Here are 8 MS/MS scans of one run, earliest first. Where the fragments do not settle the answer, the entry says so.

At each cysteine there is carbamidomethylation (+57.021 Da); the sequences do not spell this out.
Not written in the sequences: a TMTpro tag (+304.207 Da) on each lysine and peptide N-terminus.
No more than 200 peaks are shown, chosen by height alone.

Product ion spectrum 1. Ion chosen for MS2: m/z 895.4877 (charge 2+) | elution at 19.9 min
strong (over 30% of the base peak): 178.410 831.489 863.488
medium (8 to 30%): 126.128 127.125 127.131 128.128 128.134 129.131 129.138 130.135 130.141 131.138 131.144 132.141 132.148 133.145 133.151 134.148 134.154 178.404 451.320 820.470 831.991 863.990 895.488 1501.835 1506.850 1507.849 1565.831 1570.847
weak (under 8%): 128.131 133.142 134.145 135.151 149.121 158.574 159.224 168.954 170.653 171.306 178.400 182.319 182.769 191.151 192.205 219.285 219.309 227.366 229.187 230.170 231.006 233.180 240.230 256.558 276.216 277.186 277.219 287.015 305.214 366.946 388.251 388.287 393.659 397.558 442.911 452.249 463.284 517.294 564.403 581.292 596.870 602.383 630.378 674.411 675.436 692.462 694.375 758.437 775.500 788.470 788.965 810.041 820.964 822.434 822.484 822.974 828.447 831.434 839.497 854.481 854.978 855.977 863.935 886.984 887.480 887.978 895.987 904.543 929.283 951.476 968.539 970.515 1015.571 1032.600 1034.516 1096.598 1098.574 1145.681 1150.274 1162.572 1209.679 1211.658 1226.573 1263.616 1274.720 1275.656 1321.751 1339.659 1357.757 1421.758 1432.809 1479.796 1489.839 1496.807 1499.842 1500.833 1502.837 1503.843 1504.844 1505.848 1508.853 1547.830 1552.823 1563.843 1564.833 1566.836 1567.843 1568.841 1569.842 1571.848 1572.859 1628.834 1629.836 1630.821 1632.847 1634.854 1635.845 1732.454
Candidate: M(+15.99)ELQEM(+15.99)QLK
Estimated probability: 45%
Other possibilities: M(+15.99)EIQEM(+15.99)QLK (45%)
Peak identities (best match): 451.320 y1 +K, 564.403 y2 +L, 692.462 y3 +Q, 839.497 y4 +M(+15.99), 968.539 y5 +E, 1096.598 y6 +Q, 1209.679 y7 +L, 452.249 b1 +M(+15.99), 581.292 b2 +E, 694.375 b3 +L, 822.434 b4 +Q, 951.476 b5 +E, 1226.573 b7 +M(+15.99)Q, 1339.659 b8 +L, 675.436 y3-NH3, 775.500 y4-CH4SO, 904.543 y5-CH4SO, 1032.600 y6-CH4SO, 1145.681 y7-CH4SO, 1274.720 y8-CH4SO, 517.294 b2-CH4SO, 630.378 b3-CH4SO, 758.437 b4-CH4SO, 887.480 b5-CH4SO, 1034.516 b6-CH4SO, 1162.572 b7-CH4SO, 1275.656 b8-CH4SO, 863.488 precursor-CH4SO^2, 895.488 precursor^2, 305.214 cleaved tag, 126.128 tag reporter, 127.125 tag reporter, 127.131 tag reporter, 128.128 tag reporter, 128.131 tag reporter, 128.134 tag reporter, 129.131 tag reporter, 129.138 tag reporter, 130.135 tag reporter, 130.141 tag reporter, 131.138 tag reporter, 131.144 tag reporter, 132.141 tag reporter, 132.148 tag reporter, 133.142 tag reporter, 133.145 tag reporter, 133.151 tag reporter, 134.145 tag reporter, 134.148 tag reporter, 134.154 tag reporter, 135.151 tag reporter, 863.990 precursor-CH4SO^2 M+1, 895.987 precursor^2 M+1

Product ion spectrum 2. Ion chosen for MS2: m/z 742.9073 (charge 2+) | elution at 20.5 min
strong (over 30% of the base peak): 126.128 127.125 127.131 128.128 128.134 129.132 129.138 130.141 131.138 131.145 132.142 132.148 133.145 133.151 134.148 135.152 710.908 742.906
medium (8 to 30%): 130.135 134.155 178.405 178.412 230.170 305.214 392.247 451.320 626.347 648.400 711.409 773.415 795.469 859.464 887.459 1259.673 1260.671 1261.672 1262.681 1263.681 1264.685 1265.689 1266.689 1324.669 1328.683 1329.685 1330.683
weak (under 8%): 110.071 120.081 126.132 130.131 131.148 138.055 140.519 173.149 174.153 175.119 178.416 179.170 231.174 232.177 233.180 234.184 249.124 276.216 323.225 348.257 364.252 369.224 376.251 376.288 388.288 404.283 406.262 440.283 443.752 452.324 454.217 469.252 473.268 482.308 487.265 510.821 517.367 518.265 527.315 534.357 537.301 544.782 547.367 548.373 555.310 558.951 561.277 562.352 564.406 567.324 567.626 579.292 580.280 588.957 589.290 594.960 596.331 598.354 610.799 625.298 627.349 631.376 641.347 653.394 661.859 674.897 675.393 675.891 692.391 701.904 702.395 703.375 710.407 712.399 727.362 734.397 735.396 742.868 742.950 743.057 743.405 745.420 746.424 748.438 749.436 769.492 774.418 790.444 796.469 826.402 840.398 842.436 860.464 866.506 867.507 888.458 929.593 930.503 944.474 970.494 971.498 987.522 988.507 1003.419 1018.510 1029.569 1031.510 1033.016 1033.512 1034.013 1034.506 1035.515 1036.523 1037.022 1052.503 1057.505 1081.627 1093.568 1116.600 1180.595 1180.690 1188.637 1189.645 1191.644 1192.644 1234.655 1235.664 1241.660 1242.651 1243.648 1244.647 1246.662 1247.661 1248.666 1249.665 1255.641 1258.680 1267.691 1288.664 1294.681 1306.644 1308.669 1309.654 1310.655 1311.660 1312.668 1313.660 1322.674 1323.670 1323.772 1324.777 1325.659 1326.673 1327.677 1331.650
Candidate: YSANFM(+15.99)K
Estimated probability: 75%
Other possibilities: SYANFM(+15.99)K (15%)
Peak identities (best match): 451.320 y1 +K, 598.354 y2 +M(+15.99), 745.420 y3 +F, 859.464 y4 +N, 930.503 y5 +A, 555.310 b2 +YS, 626.347 b3 +A, 887.459 b5 +NF, 534.357 y2-CH4SO, 795.469 y4-CH4SO, 842.436 y4-NH3, 866.506 y5-CH4SO, 537.301 b2-H2O, 970.494 b6-CH4SO, 440.283 a1, 527.315 a2, 710.908 precursor-CH4SO^2, 734.397 precursor-NH3^2, 742.906 precursor^2, 120.081 F immonium, 305.214 cleaved tag, 126.128 tag reporter, 126.132 tag reporter, 127.125 tag reporter, 127.131 tag reporter, 128.128 tag reporter, 128.134 tag reporter, 129.132 tag reporter, 129.138 tag reporter, 130.131 tag reporter, 130.135 tag reporter, 130.141 tag reporter, 131.138 tag reporter, 131.145 tag reporter, 131.148 tag reporter, 132.142 tag reporter, 132.148 tag reporter, 133.145 tag reporter, 133.151 tag reporter, 134.148 tag reporter, 134.155 tag reporter, 135.152 tag reporter, 452.324 y1 M+1, 627.349 b3 M+1, 711.409 precursor-CH4SO^2 M+1, 743.405 precursor^2 M+1, 746.424 y3 M+1, 796.469 y4-CH4SO M+1, 860.464 y4 M+1, 867.507 y5-CH4SO M+1, 888.458 b5 M+1, 971.498 b6-CH4SO M+1

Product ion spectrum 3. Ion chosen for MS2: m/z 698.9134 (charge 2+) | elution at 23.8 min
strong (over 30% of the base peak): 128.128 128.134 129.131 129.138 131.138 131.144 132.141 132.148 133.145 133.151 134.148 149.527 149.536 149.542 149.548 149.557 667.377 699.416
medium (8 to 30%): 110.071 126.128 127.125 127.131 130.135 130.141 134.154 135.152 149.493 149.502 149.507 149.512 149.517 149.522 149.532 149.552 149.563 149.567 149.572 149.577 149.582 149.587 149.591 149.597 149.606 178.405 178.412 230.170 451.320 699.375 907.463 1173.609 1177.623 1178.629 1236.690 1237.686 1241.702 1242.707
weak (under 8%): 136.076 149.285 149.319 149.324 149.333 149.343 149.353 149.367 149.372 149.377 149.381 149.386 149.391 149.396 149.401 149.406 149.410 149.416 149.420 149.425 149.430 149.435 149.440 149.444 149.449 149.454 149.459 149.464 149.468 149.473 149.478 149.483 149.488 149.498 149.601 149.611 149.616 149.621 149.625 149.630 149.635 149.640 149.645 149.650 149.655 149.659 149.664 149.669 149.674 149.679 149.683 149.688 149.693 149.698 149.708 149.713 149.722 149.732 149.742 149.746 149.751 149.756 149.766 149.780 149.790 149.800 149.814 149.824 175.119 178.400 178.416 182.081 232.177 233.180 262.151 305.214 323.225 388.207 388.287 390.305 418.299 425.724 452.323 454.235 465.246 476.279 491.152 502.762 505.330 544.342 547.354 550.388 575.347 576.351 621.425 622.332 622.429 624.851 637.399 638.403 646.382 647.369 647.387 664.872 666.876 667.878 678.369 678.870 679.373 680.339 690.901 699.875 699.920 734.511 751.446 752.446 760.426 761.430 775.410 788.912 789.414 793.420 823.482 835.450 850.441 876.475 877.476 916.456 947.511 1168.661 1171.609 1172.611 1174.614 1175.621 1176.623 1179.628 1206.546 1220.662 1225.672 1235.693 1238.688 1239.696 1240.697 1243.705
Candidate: GNVANWK
Estimated probability: 80%
Other possibilities: none in contention
Peak identities: 451.320 y1 +K, 637.399 y2 +W, 751.446 y3 +N, 476.279 b2 +GN, 575.347 b3 +V, 646.382 b4 +A, 760.426 b5 +N, 547.354 a3, 305.214 cleaved tag, 126.128 tag reporter, 127.125 tag reporter, 127.131 tag reporter, 128.128 tag reporter, 128.134 tag reporter, 129.131 tag reporter, 129.138 tag reporter, 130.135 tag reporter, 130.141 tag reporter, 131.138 tag reporter, 131.144 tag reporter, 132.141 tag reporter, 132.148 tag reporter, 133.145 tag reporter, 133.151 tag reporter, 134.148 tag reporter, 134.154 tag reporter, 135.152 tag reporter, 452.323 y1 M+1, 576.351 b3 M+1, 638.403 y2 M+1, 761.430 b5 M+1

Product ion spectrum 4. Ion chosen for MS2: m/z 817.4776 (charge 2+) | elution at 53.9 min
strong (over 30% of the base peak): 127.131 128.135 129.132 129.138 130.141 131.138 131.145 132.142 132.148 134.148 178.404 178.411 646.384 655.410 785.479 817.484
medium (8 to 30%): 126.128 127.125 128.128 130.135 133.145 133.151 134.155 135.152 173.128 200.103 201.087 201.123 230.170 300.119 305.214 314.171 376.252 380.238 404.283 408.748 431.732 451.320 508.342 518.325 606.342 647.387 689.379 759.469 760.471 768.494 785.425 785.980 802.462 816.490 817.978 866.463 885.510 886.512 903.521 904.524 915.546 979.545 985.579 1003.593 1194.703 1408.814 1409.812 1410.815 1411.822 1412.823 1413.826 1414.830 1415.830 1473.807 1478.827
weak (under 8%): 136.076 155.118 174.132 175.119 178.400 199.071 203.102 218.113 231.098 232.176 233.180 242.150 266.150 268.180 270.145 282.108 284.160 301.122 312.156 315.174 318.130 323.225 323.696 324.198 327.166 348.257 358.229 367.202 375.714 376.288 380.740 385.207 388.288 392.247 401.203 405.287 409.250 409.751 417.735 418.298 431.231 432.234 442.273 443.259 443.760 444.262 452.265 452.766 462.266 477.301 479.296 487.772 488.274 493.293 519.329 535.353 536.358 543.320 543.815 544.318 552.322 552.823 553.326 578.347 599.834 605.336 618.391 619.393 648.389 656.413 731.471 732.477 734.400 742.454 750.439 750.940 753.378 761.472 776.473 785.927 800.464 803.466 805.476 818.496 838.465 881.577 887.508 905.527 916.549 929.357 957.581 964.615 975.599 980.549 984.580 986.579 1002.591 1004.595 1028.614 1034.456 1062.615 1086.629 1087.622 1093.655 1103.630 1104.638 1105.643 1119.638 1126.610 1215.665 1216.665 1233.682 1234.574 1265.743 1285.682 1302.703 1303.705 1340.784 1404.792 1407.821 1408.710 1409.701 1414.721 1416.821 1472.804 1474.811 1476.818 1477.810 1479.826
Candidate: ATEM(+15.99)LIFGK
Estimated probability: 90%
Other possibilities: none in contention
Calculated mass: 1632.9406 Da | Precursor error: +0.0 ppm | Intensity explained: 45%
Peak identities: 451.320 y1 +K, 508.342 y2 +G, 655.410 y3 +F, 768.494 y4 +I, 881.577 y5 +L, 1028.614 y6 +M(+15.99), 376.252 b1 +A, 477.301 b2 +T, 606.342 b3 +E, 753.378 b4 +M(+15.99), 866.463 b5 +L, 979.545 b6 +I, 1126.610 b7 +F, 964.615 y6-CH4SO, 1093.655 y7-CH4SO, 1194.703 y8-CH4SO, 689.379 b4-CH4SO, 802.462 b5-CH4SO, 915.546 b6-CH4SO, 1062.615 b7-CH4SO, 1119.638 b8-CH4SO, 348.257 a1, 578.347 a3, 838.465 a5, 785.479 precursor-CH4SO^2, 305.214 cleaved tag, 126.128 tag reporter, 127.125 tag reporter, 127.131 tag reporter, 128.128 tag reporter, 128.135 tag reporter, 129.132 tag reporter, 129.138 tag reporter, 130.135 tag reporter, 130.141 tag reporter, 131.138 tag reporter, 131.145 tag reporter, 132.142 tag reporter, 132.148 tag reporter, 133.145 tag reporter, 133.151 tag reporter, 134.148 tag reporter, 134.155 tag reporter, 135.152 tag reporter, 656.413 y3 M+1, 785.980 precursor-CH4SO^2 M+1, 803.466 b5-CH4SO M+1, 916.549 b6-CH4SO M+1, 980.549 b6 M+1

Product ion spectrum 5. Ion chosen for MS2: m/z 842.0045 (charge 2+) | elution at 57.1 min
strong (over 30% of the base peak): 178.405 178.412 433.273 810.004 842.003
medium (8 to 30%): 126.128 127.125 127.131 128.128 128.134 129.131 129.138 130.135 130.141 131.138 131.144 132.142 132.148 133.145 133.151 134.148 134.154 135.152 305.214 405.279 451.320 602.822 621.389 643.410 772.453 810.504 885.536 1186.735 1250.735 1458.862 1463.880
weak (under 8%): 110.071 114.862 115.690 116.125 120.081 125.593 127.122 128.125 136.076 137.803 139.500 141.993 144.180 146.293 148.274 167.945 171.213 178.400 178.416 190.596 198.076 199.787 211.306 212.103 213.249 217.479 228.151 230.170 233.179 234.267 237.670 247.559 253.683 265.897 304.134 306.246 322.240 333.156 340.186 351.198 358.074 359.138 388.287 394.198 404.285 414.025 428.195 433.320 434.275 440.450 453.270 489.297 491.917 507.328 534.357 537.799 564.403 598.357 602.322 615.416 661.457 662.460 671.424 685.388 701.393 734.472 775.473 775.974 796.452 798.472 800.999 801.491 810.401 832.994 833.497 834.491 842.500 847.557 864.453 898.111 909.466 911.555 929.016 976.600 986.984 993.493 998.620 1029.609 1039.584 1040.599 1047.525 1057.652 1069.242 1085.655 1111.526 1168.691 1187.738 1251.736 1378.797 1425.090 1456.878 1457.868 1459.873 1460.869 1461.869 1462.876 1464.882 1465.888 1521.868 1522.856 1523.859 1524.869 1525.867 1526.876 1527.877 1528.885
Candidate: QPIELLSM(+15.99)K
Estimated probability: 99%
Other possibilities: none in contention
Calculated mass: 1681.9934 Da | Precursor error: +0.6 ppm | Intensity explained: 58%
Peak identities: 451.320 y1 +K, 598.357 y2 +M(+15.99), 685.388 y3 +S, 798.472 y4 +L, 911.555 y5 +L, 1250.735 y8 +PIE, 433.273 b1 +Q, 643.410 b3 +PI, 772.453 b4 +E, 885.536 b5 +L, 998.620 b6 +L, 1085.655 b7 +S, 534.357 y2-CH4SO, 621.389 y3-CH4SO, 734.472 y4-CH4SO, 847.557 y5-CH4SO, 976.600 y6-CH4SO, 1186.735 y8-CH4SO, 1168.691 b8-CH4SO, 405.279 a1, 615.416 a3, 1057.652 a7, 810.004 precursor-CH4SO^2, 832.994 precursor-H2O^2, 833.497 precursor-NH3^2, 842.003 precursor^2, 340.186 int. PIE, 453.270 int. PIEL, 305.214 cleaved tag, 126.128 tag reporter, 127.122 tag reporter, 127.125 tag reporter, 127.131 tag reporter, 128.125 tag reporter, 128.128 tag reporter, 128.134 tag reporter, 129.131 tag reporter, 129.138 tag reporter, 130.135 tag reporter, 130.141 tag reporter, 131.138 tag reporter, 131.144 tag reporter, 132.142 tag reporter, 132.148 tag reporter, 133.145 tag reporter, 133.151 tag reporter, 134.148 tag reporter, 134.154 tag reporter, 135.152 tag reporter, 434.275 b1 M+1, 810.504 precursor-CH4SO^2 M+1, 842.500 precursor^2 M+1, 1187.738 y8-CH4SO M+1, 1251.736 y8 M+1

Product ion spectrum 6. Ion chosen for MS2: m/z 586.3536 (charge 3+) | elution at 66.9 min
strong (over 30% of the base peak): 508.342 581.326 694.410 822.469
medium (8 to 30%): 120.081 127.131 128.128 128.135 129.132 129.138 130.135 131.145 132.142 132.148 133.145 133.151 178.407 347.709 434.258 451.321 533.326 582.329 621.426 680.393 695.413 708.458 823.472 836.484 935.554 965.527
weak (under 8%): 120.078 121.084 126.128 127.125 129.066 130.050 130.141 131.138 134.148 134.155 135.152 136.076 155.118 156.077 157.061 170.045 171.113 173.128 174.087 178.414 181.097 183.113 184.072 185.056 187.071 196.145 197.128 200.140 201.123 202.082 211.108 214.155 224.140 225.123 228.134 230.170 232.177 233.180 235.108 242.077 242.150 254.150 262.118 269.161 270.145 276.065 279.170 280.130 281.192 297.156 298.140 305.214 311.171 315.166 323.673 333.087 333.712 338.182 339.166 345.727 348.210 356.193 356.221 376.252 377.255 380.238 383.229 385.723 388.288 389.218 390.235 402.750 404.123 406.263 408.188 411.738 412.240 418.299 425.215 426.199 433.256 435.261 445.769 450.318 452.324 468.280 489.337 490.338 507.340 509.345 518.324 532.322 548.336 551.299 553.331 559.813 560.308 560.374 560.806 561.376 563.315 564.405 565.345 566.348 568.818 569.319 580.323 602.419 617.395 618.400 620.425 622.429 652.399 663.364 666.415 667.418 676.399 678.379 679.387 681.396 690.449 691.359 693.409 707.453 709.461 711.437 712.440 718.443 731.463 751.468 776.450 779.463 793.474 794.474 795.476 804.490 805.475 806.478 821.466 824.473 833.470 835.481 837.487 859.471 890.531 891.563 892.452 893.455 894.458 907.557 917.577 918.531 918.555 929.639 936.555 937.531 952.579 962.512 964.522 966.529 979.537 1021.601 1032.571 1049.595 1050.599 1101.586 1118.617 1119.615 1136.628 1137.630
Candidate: EFLQINSLGK
Estimated probability: 99%
Other possibilities: none in contention
Calculated mass: 1756.0380 Da | Precursor error: +0.5 ppm | Intensity explained: 71%
Peak identities: 451.321 y1 +K, 508.342 y2 +G, 621.426 y3 +L, 708.458 y4 +S, 532.322 y7^2 +QIN, 434.258 b1 +E, 581.326 b2 +F, 694.410 b3 +L, 822.469 b4 +Q, 935.554 b5 +I, 1049.595 b6 +N, 1136.628 b7 +S, 690.449 y4-H2O, 345.727 y4-H2O^2, 804.490 y5-H2O, 805.475 y5-NH3, 402.750 y5-H2O^2, 917.577 y6-H2O, 918.555 y6-NH3, 563.315 b2-H2O, 676.399 b3-H2O, 918.531 b5-NH3, 1032.571 b6-NH3, 1118.617 b7-H2O, 406.263 a1, 553.331 a2, 666.415 a3, 794.474 a4, 907.557 a5, 1021.601 a6, 171.113 int. LG, 173.128 int. SL-CO, 174.087 int. NS-CO, 183.113 int. SL-H2O, 184.072 int. NS-H2O, 200.140 int. IN-CO, 201.123 int. SL, 202.082 int. NS, 214.155 int. LQ-CO, 228.134 int. IN, 242.150 int. LQ, 297.156 int. INS-H2O, 315.166 int. INS, 356.193 int. QIN, 389.218 int. FLQ, 120.081 F immonium, 305.214 cleaved tag, 126.128 tag reporter, 127.125 tag reporter, 127.131 tag reporter, 128.128 tag reporter, 128.135 tag reporter, 129.132 tag reporter, 129.138 tag reporter, 130.135 tag reporter, 130.141 tag reporter, 131.138 tag reporter, 131.145 tag reporter, 132.142 tag reporter, 132.148 tag reporter, 133.145 tag reporter, 133.151 tag reporter, 134.148 tag reporter, 134.155 tag reporter, 135.152 tag reporter, 121.084 F immonium M+1, 435.261 b1 M+1, 452.324 y1 M+1, 509.345 y2 M+1, 582.329 b2 M+1, 622.429 y3 M+1, 667.418 a3 M+1, 695.413 b3 M+1, 709.461 y4 M+1, 795.476 a4 M+1, 806.478 y5-NH3 M+1, 823.472 b4 M+1, 824.473 b4 M+2, 936.555 b5 M+1, 1050.599 b6 M+1, 1119.615 b7-H2O M+1, 1137.630 b7 M+1
Probably co-isolated: IDFVGELNDK/3 at m/z 586.67, with 533.326 b2, 566.348 y2, 680.393 b3, 779.463 b4, 793.474 y4, 836.484 b5, 965.527 b6, 979.537 y6

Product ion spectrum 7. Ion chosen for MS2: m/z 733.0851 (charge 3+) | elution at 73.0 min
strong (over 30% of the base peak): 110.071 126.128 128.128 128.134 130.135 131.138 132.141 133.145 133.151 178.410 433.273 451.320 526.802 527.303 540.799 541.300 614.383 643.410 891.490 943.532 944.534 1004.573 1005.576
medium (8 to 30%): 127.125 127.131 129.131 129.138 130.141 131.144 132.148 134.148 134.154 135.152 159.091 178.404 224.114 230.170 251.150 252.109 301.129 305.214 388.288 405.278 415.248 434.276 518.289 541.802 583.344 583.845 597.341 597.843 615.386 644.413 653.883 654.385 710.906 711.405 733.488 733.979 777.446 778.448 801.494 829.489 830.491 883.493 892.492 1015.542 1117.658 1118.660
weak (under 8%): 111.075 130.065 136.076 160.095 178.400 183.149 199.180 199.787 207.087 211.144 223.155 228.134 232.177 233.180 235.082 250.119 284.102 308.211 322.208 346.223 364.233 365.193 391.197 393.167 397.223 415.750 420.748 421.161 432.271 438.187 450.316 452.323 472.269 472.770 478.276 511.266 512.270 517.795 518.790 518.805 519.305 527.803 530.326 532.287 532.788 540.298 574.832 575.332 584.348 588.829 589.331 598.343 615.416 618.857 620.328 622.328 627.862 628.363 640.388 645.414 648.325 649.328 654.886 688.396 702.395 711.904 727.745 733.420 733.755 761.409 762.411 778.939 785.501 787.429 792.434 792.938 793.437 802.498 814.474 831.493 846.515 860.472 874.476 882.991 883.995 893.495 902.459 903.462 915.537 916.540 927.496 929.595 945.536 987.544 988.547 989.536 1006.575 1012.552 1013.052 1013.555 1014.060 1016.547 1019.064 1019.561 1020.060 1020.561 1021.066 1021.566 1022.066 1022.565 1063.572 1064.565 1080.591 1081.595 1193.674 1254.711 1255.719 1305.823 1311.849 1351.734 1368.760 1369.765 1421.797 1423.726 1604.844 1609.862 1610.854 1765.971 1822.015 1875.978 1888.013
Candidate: QPLWNHLLNYYK
Estimated probability: 99%
Other possibilities: none in contention
Calculated mass: 2196.2341 Da | Precursor error: -0.3 ppm | Intensity explained: 78%
Peak identities: 451.320 y1 +K, 614.383 y2 +Y, 777.446 y3 +Y, 891.490 y4 +N, 1004.573 y5 +L, 1117.658 y6 +L, 1254.711 y7 +H, 627.862 y7^2, 1368.760 y8 +N, 882.991 y11^2 +PLW, 433.273 b1 +Q, 530.326 b2 +P, 643.410 b3 +L, 829.489 b4 +W, 943.532 b5 +N, 1080.591 b6 +H, 540.799 b6^2, 1193.674 b7 +L, 597.341 b7^2, 653.883 b8^2 +L, 710.906 b9^2 +N, 792.434 b10^2 +Y, 987.544 y5-NH3, 1351.734 y8-NH3, 1063.572 b6-NH3, 532.287 b6-NH3^2, 588.829 b7-NH3^2, 702.395 b9-NH3^2, 405.278 a1, 615.416 a3, 801.494 a4, 915.537 a5, 183.149 int. PL-CO, 211.144 int. PL, 223.155 int. HL-CO, 224.114 int. NH-CO, 228.134 int. LN, 251.150 int. HL, 252.109 int. NH, 301.129 int. WN, 364.233 int. HLL, 365.193 int. NHL, 391.197 int. LNY, 397.223 int. PLW, 438.187 int. WNH, 478.276 int. NHLL, 511.266 int. PLWN, 648.325 int. PLWNH, 761.409 int. PLWNHL, 110.071 H immonium, 136.076 Y immonium, 159.091 W immonium, 305.214 cleaved tag, 126.128 tag reporter, 127.125 tag reporter, 127.131 tag reporter, 128.128 tag reporter, 128.134 tag reporter, 129.131 tag reporter, 129.138 tag reporter, 130.135 tag reporter, 130.141 tag reporter, 131.138 tag reporter, 131.144 tag reporter, 132.141 tag reporter, 132.148 tag reporter, 133.145 tag reporter, 133.151 tag reporter, 134.148 tag reporter, 134.154 tag reporter, 135.152 tag reporter, 111.075 H immonium M+1, 160.095 W immonium M+1, 434.276 b1 M+1, 452.323 y1 M+1, 512.270 int. PLWN M+1, 532.788 b6-NH3^2 M+1, 541.300 b6^2 M+1, 541.802 b6^2 M+2, 589.331 b7-NH3^2 M+1, 597.843 b7^2 M+1, 598.343 b7^2 M+2, 615.386 y2 M+1, 628.363 y7^2 M+1, 644.413 b3 M+1, 645.414 b3 M+2, 649.328 int. PLWNH M+1, 654.385 b8^2 M+1, 654.886 b8^2 M+2, 711.405 b9^2 M+1, 711.904 b9^2 M+2, 762.411 int. PLWNHL M+1, 778.448 y3 M+1, 792.938 b10^2 M+1, 793.437 b10^2 M+2, 802.498 a4 M+1, 830.491 b4 M+1, 831.493 b4 M+2, 892.492 y4 M+1, 893.495 y4 M+2, 916.540 a5 M+1, 944.534 b5 M+1, 945.536 b5 M+2, 1005.576 y5 M+1, 1006.575 y5 M+2, 1081.595 b6 M+1, 1118.660 y6 M+1, 1255.719 y7 M+1, 1369.765 y8 M+1

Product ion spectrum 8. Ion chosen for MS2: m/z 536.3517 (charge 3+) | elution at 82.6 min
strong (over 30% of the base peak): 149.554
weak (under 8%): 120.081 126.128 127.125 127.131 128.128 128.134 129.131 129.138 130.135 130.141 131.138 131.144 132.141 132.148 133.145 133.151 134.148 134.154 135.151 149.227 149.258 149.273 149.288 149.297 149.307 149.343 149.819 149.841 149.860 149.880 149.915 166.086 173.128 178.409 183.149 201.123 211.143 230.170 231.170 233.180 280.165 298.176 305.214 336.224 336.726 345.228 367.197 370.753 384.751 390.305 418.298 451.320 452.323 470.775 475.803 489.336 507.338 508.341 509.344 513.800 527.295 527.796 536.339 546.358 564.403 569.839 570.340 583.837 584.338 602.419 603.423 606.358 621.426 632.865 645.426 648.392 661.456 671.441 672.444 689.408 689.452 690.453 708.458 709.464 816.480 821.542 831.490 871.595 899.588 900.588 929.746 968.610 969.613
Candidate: LALSPLSLGK
Estimated probability: 99%
Other possibilities: none in contention
Calculated mass: 1606.0315 Da | Precursor error: +1.1 ppm | Intensity explained: 25%
Peak identities: 451.320 y1 +K, 508.341 y2 +G, 621.426 y3 +L, 708.458 y4 +S, 821.542 y5 +L, 418.298 b1 +L, 489.336 b2 +A, 602.419 b3 +L, 689.452 b4 +S, 899.588 b6 +PL, 671.441 b4-H2O, 968.610 b7-H2O, 390.305 a1, 661.456 a4, 871.595 a6, 305.214 cleaved tag, 126.128 tag reporter, 127.125 tag reporter, 127.131 tag reporter, 128.128 tag reporter, 128.134 tag reporter, 129.131 tag reporter, 129.138 tag reporter, 130.135 tag reporter, 130.141 tag reporter, 131.138 tag reporter, 131.144 tag reporter, 132.141 tag reporter, 132.148 tag reporter, 133.145 tag reporter, 133.151 tag reporter, 134.148 tag reporter, 134.154 tag reporter, 135.151 tag reporter, 452.323 y1 M+1, 509.344 y2 M+1, 603.423 b3 M+1, 672.444 b4-H2O M+1, 690.453 b4 M+1, 709.464 y4 M+1, 900.588 b6 M+1, 969.613 b7-H2O M+1

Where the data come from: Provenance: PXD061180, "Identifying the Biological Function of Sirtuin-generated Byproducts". The analysed material came from Homo sapiens. Recorded for this sample: strain: HCT116; material: cell lysate; extract: soluble fraction after 48-58 °C heat gradient; multiplexed treatments: water control, O-acetyl-ADP-ribose, ADP-ribose, nicotinamide, NAD, AMP (1 mM each). Digestion enzyme: trypsin. Note that the data were acquired on Orbitrap Fusion Lumos with HCD fragmentation.